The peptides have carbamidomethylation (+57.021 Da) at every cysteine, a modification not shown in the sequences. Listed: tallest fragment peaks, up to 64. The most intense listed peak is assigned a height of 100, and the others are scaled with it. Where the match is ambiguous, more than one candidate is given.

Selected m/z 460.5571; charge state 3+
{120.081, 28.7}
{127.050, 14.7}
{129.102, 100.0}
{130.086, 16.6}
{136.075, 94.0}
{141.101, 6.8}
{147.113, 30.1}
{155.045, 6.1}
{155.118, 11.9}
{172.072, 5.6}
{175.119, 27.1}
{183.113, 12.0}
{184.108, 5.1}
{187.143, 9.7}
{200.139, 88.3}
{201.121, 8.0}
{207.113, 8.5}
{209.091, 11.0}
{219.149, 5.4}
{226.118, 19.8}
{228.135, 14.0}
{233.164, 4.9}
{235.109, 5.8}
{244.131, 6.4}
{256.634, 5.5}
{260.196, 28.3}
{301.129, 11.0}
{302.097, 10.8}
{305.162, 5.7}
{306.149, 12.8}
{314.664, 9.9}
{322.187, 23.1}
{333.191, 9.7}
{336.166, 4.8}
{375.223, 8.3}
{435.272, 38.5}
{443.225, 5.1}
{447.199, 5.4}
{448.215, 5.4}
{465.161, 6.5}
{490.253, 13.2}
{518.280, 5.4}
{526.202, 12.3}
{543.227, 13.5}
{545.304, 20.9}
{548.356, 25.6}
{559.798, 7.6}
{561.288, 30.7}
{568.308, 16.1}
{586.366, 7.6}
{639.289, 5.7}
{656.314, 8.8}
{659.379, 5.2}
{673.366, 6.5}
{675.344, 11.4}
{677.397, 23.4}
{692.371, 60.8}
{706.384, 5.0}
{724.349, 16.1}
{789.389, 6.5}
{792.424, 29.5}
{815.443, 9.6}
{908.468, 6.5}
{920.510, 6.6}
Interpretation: GNYHAIYADDLK [99%]
Matched intensity: 40%
Backbone bonds with an ion: 9 of 11
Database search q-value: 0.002
Order not fixed by the main ion series: G1-N2, Y3-H4
Ion assignments:
129.102  y1-H2O
130.086  y1-NH3
136.075  immonium Y
147.113  y1
155.045  b2-NH3
172.072  b2
260.196  y2
302.097  int ADD
322.187  int HAI
375.223  y3
465.161  int YADD
490.253  y4
526.202  b5-NH3
543.227  b5
561.288  y5
639.289  b6-NH3
656.314  b6
724.349  y6
908.468  y8

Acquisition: The protein sample was treated with trypsin for digestion. Fragment spectra were generated by HCD and measured on Q Exactive HF.